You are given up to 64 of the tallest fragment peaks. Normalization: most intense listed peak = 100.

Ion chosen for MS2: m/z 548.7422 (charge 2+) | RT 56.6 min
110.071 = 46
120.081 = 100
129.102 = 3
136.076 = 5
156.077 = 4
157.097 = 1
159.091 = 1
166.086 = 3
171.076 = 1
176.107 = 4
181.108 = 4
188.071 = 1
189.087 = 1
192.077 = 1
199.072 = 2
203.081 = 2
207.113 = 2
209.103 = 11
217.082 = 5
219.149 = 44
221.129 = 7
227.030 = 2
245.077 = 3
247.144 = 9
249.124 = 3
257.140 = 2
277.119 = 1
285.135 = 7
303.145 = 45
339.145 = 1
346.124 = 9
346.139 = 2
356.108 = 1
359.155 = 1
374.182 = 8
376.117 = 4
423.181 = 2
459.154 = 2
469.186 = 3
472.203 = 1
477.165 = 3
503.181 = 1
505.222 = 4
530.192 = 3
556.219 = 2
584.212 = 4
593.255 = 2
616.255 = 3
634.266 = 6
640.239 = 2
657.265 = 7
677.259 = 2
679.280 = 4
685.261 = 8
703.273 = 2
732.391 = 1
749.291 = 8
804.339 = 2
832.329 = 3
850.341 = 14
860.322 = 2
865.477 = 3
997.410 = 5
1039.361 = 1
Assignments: y1 (166.086); y2 (303.145); y3 (374.182); y4 (505.222); y5 (634.266); y6 (749.291); y7 (850.341); y8 (997.410); b2 (247.144); y2-18 (285.135); y5-18 (616.255); y7-18 (832.329); a2 (219.149); internal AH-28 (181.108); internal TD-28 (189.087); internal TD-18 (199.072); internal AH (209.103); internal TD (217.082); internal FT-28 (221.129); internal DE (245.077); internal FT (249.124); internal TDE (346.124); internal DEM (376.117); internal EMAH (469.186); internal TDEM (477.165); immonium H (110.071); immonium F (120.081)
Top candidate: VFTDEMAHF
Conf.: high, 99%
Lower-ranked matches: none close
PTMs: none
Mass error: +0.3 ppm
Explained intensity: 80%
Bonds covered: 8 of 8

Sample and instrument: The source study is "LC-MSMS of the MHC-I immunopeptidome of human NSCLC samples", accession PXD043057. The sample originates from Homo sapiens. Conditions of this sample: material: lung tumor tissue; clinical group: non-small cell lung carcinoma; extract: MHC class I immunoprecipitation (W6/32), eluted peptides. Enzyme field: none; sample not digested. Instrument: orbitrap.